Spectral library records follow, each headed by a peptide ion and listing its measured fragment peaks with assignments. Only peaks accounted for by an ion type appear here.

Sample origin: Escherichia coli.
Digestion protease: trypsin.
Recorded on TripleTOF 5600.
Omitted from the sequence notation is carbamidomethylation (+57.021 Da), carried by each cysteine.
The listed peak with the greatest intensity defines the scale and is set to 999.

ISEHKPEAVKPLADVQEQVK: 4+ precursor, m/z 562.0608
86.095	193	imm. L/I
129.101	173	y1-H2O
173.128	97	a2
298.140	248	int PEA
336.128	145	int SEH-H2O
354.142	220	int SEH
357.179	83	int VQE
397.206	138	int PEAV
503.278	248	y4
595.321	200	b5
613.328	138	y5-H2O
631.344	228	y5
730.408	193	y6
825.971	193	y15^2+
845.450	138	y7
889.997	55	y16^2+
916.472	255	y8
1029.562	110	y9
1109.604	90	y10-NH3
1119.611	83	b10
1123.113	999	precursor^2+
1126.596	138	y10
1254.697	55	y11
Probability: 99%